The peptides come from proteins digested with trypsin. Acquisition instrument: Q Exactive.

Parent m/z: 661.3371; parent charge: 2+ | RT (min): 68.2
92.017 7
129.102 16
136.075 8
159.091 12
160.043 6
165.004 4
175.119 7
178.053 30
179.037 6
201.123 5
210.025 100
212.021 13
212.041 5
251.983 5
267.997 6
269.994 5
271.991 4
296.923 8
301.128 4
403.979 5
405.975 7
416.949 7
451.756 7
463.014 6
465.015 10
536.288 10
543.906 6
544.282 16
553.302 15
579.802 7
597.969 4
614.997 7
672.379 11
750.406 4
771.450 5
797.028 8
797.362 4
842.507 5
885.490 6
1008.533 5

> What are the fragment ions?
ion	m/z
y1 +R	175.119
y5	544.282
y6 +K	672.379
y7 +V	771.450
y8 +N	885.490
y9^2 +W	536.288
y10^2 +S	579.802
imm. Y	136.075
imm. W	159.091

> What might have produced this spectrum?
YSWNVKPNASR [99%]

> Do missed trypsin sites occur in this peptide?
None present.

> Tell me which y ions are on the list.
y1, y5, y6, y7, y8, y9 and y10.

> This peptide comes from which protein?
RNA/RNP complex-1-interacting phosphatase (DUSP11, O75319, Homo sapiens), residues 294 to 304.